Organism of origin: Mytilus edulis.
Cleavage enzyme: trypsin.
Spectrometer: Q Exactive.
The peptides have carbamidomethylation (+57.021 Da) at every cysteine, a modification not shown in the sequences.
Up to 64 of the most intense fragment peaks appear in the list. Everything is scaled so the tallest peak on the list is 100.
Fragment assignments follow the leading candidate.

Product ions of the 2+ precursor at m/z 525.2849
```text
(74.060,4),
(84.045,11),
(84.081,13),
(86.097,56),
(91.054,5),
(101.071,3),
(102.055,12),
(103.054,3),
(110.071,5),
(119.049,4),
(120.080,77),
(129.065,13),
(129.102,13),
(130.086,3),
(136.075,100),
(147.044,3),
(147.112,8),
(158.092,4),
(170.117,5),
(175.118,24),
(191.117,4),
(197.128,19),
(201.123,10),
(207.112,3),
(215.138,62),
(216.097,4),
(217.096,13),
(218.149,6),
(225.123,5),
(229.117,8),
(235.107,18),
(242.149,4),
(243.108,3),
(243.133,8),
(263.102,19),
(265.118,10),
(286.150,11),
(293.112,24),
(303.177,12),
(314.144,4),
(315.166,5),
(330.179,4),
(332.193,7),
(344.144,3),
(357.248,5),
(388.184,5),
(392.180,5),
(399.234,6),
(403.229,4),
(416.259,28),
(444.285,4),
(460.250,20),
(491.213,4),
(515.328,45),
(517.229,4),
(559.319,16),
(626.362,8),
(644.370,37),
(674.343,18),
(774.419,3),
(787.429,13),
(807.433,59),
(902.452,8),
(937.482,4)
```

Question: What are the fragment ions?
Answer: {"imm(E-H2O)": 84.045, "imm(L/I)": 86.097, "imm(Q)": 101.071, "a1": 102.055, "imm(Y)": 136.075, "y1-NH3": 158.092, "y1": 175.118, "int. EV-CO": 201.123, "a2": 215.138, "b2-H2O": 225.123, "int. EV": 229.117, "int. LQ": 242.149, "b2": 243.133, "int. YE-CO": 265.118, "y2-NH3": 286.150, "int. YE": 293.112, "y2": 303.177, "b3-H2O": 388.184, "int. YEV": 392.180, "y3-NH3": 399.234, "y3": 416.259, "y4": 515.328, "b4-H2O": 517.229, "y5-H2O": 626.362, "y5": 644.370, "y6": 807.433}

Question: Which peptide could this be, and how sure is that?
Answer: EIYEVLQR - 99%

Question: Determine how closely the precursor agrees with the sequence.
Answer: Theoretical m/z 525.2849; mass error -0.1 ppm.

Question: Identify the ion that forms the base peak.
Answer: m/z 136.075: imm(Y), the immonium ion of tyrosine.